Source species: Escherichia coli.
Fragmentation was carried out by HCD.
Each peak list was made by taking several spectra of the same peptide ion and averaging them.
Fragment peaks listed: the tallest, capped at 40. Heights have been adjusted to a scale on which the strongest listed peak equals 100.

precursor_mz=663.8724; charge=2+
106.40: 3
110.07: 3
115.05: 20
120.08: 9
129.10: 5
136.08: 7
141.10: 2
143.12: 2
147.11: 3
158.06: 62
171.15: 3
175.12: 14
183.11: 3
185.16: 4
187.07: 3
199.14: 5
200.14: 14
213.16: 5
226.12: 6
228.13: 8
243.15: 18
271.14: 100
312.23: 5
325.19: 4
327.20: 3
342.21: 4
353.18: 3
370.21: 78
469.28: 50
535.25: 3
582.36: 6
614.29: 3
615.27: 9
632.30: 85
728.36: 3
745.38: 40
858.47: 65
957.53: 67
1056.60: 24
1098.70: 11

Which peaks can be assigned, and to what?
* 175.12 = y1
* 535.25 = y5
* 632.30 = y6
* 745.38 = y7
* 858.47 = y8
* 957.53 = y9
* 1056.60 = y10
* 158.06 = b1
* 271.14 = b2
* 370.21 = b3
* 469.28 = b4
* 582.36 = b5
* 614.29 = y6-18
* 615.27 = y6-17
* 728.36 = y7-17
* 353.18 = b3-17
* 243.15 = a2
* 342.21 = a3
* 171.15 = internal-VV-28
* 185.16 = internal-IV-28
* 187.07 = internal-GE
* 199.14 = internal-VV
* 213.16 = internal-IV
* 312.23 = internal-IVV

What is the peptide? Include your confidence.
1) [+43.0058]-NIVVILPSSGER (confident, 99%)

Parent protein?
Cysteine synthase A (cysK, P0ABK5), residues 294 to 305.